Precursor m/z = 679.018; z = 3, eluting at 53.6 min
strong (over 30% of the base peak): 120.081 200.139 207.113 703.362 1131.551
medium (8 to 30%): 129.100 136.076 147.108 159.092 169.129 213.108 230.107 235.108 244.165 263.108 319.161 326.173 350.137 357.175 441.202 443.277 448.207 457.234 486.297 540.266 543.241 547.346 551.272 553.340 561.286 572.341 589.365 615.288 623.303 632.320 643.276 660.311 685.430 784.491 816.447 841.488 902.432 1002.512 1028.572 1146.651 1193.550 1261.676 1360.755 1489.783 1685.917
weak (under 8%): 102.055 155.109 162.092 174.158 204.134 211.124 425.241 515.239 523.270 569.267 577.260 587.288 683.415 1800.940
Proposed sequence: SFDPVEVDFSQVIEAKPK
Confidence: secure
Calculated monoisotopic mass: 2034.0310 Da; Intensity explained: 39%; Cleavages seen: 10 of 17; Neutral mass: 2034.032 Da; Order taken from the database: S1-F2, P4-V5, F9-Q11, E14-K16, P17-K18
Peaks accounted for:
ion	m/z
Imm-E	102.06
Imm-F	120.08
a2	207.11
b2	235.11
y2	244.17
internal PVE	326.17
b3	350.14
internal PVEV	425.24
internal DPVE	441.20
internal PVEVD	540.27
y5	572.34
y6	685.43
y7	784.49
y10	1146.65
y11	1261.68
y12	1360.76
y13	1489.78
y15	1685.92
y16	1800.94

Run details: Proteolysis was carried out with trypsin.